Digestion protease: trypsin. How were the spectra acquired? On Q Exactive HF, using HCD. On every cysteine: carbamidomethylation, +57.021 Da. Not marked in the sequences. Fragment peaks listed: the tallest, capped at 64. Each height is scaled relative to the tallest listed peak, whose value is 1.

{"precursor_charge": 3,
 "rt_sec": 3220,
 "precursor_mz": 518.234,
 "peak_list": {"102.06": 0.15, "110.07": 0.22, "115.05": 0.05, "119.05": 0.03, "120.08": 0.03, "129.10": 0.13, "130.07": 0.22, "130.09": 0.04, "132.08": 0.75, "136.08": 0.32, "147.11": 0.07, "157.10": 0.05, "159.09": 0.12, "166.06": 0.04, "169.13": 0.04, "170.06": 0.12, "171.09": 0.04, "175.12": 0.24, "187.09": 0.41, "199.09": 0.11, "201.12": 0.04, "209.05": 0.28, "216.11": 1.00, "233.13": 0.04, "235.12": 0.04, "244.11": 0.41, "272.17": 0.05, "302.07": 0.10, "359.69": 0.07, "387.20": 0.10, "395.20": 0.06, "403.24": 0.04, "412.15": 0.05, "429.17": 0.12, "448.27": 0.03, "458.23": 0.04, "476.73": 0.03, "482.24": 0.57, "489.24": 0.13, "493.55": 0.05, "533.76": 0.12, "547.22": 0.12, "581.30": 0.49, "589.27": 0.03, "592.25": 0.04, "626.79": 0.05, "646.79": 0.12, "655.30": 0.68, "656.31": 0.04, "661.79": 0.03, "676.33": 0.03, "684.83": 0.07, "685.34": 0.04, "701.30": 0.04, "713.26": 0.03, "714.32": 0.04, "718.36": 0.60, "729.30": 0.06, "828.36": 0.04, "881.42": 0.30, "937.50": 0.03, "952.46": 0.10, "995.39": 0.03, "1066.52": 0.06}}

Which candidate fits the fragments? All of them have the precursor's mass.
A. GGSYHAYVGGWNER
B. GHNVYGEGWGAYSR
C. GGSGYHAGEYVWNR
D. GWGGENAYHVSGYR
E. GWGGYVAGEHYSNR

Candidate D. The number of matched b and y ions is 2 for A, 1 for B, 2 for C, 14 for D and 4 for E.

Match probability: 0.99
Fragment annotation: 175.12 (y1+); 395.20 (y3+); 482.24 (y4+); 581.30 (y5+); 718.36 (y6+); 359.69 (y6++); 881.42 (y7+); 952.46 (y8+); 476.73 (y8++); 1066.52 (y9+); 533.76 (y9++); 626.79 (y11++); 655.30 (y12++); 244.11 (b2+); 589.27 (y10-H2O++); 646.79 (y12-NH3++); 216.11 (a2+); 115.05 (internal GG); 102.06 (immonium E); 110.07 (immonium H); 136.08 (immonium Y); 159.09 (immonium W)